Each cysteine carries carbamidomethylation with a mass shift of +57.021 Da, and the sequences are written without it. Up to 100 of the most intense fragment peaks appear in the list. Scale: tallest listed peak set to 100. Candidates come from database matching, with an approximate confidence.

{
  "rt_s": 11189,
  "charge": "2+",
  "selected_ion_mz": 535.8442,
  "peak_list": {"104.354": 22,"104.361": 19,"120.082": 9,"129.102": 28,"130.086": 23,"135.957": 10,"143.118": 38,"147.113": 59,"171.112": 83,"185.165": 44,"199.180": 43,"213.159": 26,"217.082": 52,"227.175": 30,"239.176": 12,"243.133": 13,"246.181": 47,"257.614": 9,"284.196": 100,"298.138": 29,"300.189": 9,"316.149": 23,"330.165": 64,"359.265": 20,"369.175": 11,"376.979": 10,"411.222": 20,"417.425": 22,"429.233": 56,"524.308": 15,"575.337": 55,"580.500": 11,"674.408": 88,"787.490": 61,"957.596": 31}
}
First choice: LGLLVSELVK
Conf.: 0.99
Chemical formula: C50H91N11O14 | Intensity explained: 86% | Cleavages seen: 8 of 9 | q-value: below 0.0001 | Taxon: Bordetella bronchiseptica | Precursor neutral mass: 1069.674 Da | Residues the ladder does not order: S6-E7
Marked peaks:
mz,ion
147.113,y1
246.181,y2
359.265,y3
575.337,y5
674.408,y6
787.490,y7
957.596,y9
171.112,b2
284.196,b3
129.102,y1-H2O
130.086,y1-NH3
143.118,a2
185.165,LV-CO internal
199.180,LL-CO internal
213.159,LV internal
217.082,SE internal
227.175,LL internal
243.133,EL internal
298.138,VSE-H2O internal
300.189,LVS internal
316.149,VSE internal
330.165,SEL internal
429.233,LVSE internal

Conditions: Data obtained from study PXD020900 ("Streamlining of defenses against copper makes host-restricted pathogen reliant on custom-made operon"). Species sampled: Bordetella bronchiseptica. Sample details: material: cells; medium: Stainer-Scholte medium. Digestion protease: trypsin. Source instrument: Q Exactive.